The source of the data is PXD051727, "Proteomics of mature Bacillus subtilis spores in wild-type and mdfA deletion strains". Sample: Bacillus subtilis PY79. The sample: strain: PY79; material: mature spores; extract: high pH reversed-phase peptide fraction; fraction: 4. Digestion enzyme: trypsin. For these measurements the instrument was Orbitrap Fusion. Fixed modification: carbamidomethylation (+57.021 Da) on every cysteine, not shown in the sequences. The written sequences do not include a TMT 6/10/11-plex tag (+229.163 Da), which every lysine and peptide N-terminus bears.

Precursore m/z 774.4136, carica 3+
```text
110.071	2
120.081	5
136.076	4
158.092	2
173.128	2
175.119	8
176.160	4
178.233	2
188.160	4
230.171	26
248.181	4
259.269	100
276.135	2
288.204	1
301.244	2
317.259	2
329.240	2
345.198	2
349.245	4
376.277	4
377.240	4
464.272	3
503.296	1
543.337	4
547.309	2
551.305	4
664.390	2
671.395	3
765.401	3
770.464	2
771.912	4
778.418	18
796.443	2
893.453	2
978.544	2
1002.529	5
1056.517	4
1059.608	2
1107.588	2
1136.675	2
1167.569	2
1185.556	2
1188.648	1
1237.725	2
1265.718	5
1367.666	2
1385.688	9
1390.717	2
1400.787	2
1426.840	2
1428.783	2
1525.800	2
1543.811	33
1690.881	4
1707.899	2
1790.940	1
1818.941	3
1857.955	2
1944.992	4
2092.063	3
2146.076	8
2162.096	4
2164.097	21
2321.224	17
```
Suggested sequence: FSSLDKEYDFQQSIR - confident, 99%
Modifications: only the fixed ones | Elemental formula: C99[13C]8H163N23[15N]2O32 | Mass error: +3.6 ppm | Bonds covered: 13 of 14 | Source protein: Uncharacterized protein YozQ (yozQ, Q7WY68) | Residues: 16-30 | Order not shown by the fragments: Q12-S13
Fragment ions:
  175.12 y1
  288.20 y2
  503.30 y4
  778.42 y6
  893.45 y7
  1056.52 y8
  1185.56 y9
  771.91 y10^2
  1857.96 y13
  1944.99 y14
  377.24 b1
  464.27 b2
  551.31 b3
  664.39 b4
  1136.68 b6
  1265.72 b7
  1428.78 b8
  1543.81 b9
  1690.88 b10
  1818.94 b11
  158.09 y1-17
  1525.80 b9-18
  349.25 a1
  1237.73 a7
  1400.79 a8
  1790.94 a11
  2321.22 p
  765.40 int. DKEY
  120.08 imm. F
  136.08 imm. Y
  230.17 whole tag